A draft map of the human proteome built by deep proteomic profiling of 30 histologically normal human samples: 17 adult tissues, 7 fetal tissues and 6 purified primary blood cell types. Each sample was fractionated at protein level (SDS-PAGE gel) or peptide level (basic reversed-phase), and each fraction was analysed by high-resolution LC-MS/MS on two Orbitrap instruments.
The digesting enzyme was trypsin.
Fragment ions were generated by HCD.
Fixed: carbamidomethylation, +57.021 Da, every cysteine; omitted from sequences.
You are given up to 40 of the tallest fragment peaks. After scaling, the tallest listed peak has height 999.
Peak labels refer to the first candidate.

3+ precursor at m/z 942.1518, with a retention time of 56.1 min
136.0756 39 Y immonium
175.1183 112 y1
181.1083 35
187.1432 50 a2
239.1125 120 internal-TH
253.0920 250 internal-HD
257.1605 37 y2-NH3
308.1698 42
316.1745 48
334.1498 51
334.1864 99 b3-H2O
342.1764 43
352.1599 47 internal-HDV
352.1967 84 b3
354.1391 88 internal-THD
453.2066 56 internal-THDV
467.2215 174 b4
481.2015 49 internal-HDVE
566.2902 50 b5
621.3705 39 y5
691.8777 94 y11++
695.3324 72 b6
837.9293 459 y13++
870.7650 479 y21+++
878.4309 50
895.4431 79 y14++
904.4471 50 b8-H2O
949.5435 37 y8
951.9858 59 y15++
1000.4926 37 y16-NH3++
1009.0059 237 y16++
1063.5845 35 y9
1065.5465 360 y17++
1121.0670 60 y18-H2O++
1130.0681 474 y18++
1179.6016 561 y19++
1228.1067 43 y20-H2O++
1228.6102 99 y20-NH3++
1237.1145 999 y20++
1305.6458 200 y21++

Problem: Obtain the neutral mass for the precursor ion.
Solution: It comes to 2823.434 Da, via (m/z − 1.00728) × 3.

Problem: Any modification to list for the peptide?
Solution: No, nothing to report.

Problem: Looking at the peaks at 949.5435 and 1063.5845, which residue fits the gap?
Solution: A gap of 114.0410 fits asparagine (N), residue mass 114.0429.

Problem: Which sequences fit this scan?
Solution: LTHDVELNLDYERYNSQLLSFVR
P(correct): 0.99